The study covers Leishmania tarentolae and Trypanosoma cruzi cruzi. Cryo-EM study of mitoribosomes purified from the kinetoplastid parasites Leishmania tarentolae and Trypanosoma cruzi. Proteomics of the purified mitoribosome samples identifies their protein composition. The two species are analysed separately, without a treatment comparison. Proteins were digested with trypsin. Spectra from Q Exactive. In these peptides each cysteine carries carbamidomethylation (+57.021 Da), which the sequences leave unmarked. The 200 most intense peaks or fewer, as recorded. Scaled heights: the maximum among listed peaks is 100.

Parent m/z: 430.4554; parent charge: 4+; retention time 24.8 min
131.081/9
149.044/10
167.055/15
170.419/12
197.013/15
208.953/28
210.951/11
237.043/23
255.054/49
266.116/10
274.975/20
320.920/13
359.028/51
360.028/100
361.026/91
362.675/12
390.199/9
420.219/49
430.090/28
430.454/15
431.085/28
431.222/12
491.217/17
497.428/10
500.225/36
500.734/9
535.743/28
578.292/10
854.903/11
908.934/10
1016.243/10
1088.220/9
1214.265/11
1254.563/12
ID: THRNAGSMSGAASASASR
Confidence in the match: 90%
PTMs: none | Molecular formula: C65H111N27O26S | Calculated mass: 1717.7914 Da | Precursor error: +0.6 ppm | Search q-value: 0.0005 | Measured neutral mass: 1717.792 Da | Residues the ladder does not order: T1-S7, M8-G10, S13-A14, S15-R18
Identified fragments: 420.22 [y4] | 500.23 [b10++] | 535.74 [b11++] | 491.22 [b10-H2O++] | 430.45 [p++++] | 362.68 [b7++] | 578.29 [y6]